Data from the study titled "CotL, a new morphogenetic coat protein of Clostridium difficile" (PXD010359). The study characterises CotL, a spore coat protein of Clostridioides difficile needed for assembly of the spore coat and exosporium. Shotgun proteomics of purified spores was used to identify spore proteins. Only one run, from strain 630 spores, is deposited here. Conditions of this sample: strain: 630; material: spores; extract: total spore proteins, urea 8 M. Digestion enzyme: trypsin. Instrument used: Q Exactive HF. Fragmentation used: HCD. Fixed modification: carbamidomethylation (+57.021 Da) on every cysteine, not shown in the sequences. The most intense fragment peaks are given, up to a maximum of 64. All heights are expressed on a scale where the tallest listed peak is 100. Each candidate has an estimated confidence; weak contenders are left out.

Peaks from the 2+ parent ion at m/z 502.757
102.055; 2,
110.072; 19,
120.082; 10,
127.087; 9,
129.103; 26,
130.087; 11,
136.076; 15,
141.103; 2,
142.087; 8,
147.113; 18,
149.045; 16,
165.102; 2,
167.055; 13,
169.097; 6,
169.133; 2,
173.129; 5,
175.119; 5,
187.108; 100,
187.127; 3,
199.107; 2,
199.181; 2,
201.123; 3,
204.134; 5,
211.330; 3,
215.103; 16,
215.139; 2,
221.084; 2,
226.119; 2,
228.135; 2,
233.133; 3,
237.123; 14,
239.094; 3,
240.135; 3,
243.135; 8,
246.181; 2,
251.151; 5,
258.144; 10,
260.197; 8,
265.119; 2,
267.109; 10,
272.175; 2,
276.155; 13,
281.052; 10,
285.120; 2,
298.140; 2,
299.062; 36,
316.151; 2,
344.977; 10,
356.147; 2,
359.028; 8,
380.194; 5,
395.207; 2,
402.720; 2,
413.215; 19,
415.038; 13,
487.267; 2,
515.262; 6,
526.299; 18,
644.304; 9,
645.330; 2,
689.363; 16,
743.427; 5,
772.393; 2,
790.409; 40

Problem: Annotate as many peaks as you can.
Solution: 147.11 -> y1, 276.16 -> y2, 413.22 -> y3, 526.30 -> y4, 689.36 -> y5, 790.41 -> y6, 215.10 -> b2, 316.15 -> b3, 129.10 -> y1-H2O, 130.09 -> y1-NH3, 258.14 -> y2-H2O, 395.21 -> y3-H2O, 772.39 -> y6-H2O, 298.14 -> b3-H2O, 187.11 -> a2, 173.13 -> internal VT-CO, 201.12 -> internal VT, 237.12 -> internal TY-CO, 251.15 -> internal LH, 265.12 -> internal TY, 267.11 -> internal HE, 380.19 -> internal LHE, 515.26 -> internal TYLH, 102.06 -> imm. E, 110.07 -> imm. H, 136.08 -> imm. Y

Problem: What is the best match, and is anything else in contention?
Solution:
- DVTYLHEK - 99%

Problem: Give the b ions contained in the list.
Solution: b2 and b3.

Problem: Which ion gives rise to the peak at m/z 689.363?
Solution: Peak m/z 689.363 -> y5: the last 5 residues (YLHEK), charge 1+.